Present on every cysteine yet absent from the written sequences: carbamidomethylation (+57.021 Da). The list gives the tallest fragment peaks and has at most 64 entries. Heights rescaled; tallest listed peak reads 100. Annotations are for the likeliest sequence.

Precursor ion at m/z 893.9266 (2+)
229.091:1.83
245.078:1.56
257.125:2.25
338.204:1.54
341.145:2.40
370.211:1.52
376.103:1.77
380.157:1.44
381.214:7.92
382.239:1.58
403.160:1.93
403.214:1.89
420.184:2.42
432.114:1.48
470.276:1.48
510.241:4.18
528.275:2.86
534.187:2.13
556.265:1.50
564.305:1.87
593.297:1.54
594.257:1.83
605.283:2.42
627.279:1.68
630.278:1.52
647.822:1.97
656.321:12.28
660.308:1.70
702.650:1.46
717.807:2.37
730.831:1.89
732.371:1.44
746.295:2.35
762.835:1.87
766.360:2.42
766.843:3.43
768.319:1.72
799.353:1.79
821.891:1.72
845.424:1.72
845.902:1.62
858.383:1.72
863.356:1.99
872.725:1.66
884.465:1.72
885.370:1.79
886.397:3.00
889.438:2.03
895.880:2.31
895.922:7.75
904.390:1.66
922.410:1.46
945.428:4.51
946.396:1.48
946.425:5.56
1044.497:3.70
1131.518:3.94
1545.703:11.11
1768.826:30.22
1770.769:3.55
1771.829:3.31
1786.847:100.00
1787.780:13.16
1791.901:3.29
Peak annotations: 381.21 (y3), 528.28 (y4), 858.38 (y7), 945.43 (y8), 1044.50 (y9), 1131.52 (y10), 1545.70 (y14), 656.32 (b6), 338.20 (b3-NH3), 1786.85 (prec)
Match: QLLGN[Deamidated]ESVSESNFYAK (medium)
Precursor neutral mass: 1785.839 Da

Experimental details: The sample analysed here came from Akkermansia muciniphila ATCC BAA-835. Experimental condition: strain: ATCC BAA-835; treatment: monoculture; medium: BHI base medium; material: cell pellet; time: 24 h. Proteins were digested with trypsin. The instrument was timsTOF Pro.